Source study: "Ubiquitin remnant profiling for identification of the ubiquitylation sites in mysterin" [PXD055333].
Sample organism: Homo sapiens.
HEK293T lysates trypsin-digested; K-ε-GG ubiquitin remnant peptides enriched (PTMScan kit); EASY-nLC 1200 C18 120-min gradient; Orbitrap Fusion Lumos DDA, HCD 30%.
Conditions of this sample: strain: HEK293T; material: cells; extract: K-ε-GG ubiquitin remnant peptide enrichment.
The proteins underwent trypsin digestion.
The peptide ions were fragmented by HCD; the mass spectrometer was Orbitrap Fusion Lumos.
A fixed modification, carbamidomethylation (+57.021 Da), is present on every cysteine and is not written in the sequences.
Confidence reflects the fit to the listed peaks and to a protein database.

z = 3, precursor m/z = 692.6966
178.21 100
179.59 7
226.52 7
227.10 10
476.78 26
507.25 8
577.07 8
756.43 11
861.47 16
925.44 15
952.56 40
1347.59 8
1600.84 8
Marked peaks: y5 (756.43), y7 +PV (952.56), y7²⁺ (476.78), y15²⁺ (861.47)
ID: GAPEPGTQDASIPVEK[GG]LPR
Confidence: low, 60%
Alternatives: none close
Precursor neutral mass: 2075.068 Da